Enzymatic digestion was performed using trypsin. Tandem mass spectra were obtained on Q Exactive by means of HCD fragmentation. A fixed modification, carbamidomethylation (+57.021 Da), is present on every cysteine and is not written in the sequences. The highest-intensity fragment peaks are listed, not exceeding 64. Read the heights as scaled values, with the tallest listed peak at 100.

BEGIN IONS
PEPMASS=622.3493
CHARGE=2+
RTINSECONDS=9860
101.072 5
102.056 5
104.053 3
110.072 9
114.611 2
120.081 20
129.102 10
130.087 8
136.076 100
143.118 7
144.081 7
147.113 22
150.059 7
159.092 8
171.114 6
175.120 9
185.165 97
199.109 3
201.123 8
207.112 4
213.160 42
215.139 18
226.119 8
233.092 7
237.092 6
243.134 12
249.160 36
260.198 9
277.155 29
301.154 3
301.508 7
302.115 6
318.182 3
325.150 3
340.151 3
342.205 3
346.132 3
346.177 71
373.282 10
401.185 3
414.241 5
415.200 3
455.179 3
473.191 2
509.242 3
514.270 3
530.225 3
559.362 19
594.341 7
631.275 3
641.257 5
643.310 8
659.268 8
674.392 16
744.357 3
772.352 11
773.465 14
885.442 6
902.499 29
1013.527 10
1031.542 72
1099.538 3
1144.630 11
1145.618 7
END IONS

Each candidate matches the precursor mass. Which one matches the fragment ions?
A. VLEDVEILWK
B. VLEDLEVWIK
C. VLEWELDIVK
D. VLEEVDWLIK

The answer is D, VLEEVDWLIK. In terms of matched b and y ions, the counts are 7 for A, 8 for B, 7 for C and 11 for D.

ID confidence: 0.99
Assigned peaks: imm E (102.06), y_1-18 (129.10), y_1-17 (130.09), y_1 (147.11), imm W (159.09), a_2 (185.17), b_2 (213.16), internal-LE-28 (215.14), internal-LE (243.13), y_2 (260.20), internal-DW (302.12), b_3 (342.21), y_3 (373.28), internal-VDW (401.19), internal-DWL (415.20), internal-EEVD (473.19), internal-VDWL (514.27), internal-EVDW (530.23), y_4 (559.36), y_5 (674.39), y_6 (773.47), y_7 (902.50), y_8-18 (1013.53), y_8 (1031.54), y_9 (1144.63)